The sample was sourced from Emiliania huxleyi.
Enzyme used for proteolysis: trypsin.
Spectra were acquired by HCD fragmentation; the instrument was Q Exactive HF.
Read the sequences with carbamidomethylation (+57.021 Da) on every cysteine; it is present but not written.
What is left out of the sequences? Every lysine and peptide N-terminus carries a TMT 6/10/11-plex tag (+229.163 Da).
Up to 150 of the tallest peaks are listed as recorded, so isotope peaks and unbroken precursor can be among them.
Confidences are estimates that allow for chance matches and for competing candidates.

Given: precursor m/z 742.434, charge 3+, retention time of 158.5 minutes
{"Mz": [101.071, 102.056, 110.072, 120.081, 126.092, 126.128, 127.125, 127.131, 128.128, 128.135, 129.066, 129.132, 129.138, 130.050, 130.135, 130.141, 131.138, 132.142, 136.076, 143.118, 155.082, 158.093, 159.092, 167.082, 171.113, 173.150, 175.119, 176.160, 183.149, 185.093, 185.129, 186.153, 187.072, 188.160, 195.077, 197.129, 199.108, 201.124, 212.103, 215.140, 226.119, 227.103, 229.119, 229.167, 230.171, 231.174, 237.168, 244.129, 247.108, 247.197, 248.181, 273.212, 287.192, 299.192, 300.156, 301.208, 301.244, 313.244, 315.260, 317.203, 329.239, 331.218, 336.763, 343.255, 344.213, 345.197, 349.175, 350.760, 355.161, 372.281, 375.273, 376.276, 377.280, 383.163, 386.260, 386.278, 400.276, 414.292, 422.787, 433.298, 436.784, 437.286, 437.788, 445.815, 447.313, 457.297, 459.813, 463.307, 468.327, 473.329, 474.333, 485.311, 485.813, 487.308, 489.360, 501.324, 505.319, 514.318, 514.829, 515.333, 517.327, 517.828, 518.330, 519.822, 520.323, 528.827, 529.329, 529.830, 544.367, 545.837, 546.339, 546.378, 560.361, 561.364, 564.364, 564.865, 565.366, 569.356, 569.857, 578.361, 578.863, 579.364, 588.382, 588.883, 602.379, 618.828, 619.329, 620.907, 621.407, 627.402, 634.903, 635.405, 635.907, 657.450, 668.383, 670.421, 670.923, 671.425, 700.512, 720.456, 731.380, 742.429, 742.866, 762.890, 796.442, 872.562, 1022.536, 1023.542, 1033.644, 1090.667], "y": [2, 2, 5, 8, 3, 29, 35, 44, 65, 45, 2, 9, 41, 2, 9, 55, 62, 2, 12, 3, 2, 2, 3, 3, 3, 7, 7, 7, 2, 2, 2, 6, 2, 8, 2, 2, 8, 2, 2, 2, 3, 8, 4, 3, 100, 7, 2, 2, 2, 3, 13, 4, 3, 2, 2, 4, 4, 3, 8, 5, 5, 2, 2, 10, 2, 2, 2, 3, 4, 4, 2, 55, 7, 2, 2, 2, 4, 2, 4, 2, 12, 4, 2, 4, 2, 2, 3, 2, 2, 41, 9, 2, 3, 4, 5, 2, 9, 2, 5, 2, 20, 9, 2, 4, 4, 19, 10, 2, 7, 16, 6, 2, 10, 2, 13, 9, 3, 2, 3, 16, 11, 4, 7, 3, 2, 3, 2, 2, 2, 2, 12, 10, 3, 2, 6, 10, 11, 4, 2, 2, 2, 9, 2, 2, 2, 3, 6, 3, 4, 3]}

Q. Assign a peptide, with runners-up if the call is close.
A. LKAFDGIPEQYEK
Certainty: secure, 99%
Other candidates: -

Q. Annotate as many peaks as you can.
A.
101.071: imm Q
102.056: imm E
120.081: imm F
126.128: tag reporter
127.125: tag reporter
127.131: tag reporter
128.128: tag reporter
128.135: tag reporter
129.132: tag reporter
129.138: tag reporter
130.135: tag reporter
130.141: tag reporter
131.138: tag reporter
132.142: tag reporter 13C
136.076: imm Y
230.171: cleaved tag
231.174: cleaved tag 13C
315.260: a1+
343.255: b1+
350.760: b2++
355.161: PEQ internal
376.276: y1+
377.280: y1+ 13C
386.278: b3++
459.813: b4++
487.308: y2-H2O+
505.319: y2+
517.327: b5++
517.828: b5++ 13C
518.330: b5++ 13C2
545.837: b6++
546.339: b6++ 13C
602.379: b7++
668.383: y3+
700.512: b2+
742.429: precursor+++
796.442: y4+
1022.536: y6+
1023.542: y6+ 13C
1033.644: b5+
1090.667: b6+

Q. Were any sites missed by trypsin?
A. 1 missed: after K2.

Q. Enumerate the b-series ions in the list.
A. b1, b2, b3, b4, b5, b6 and b7.

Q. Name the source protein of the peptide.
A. 60S ribosomal protein L13a (EHUX00137_LOCUS3051, A0A7S3RJ88), residues 115 to 127 (shared; other genes: 2).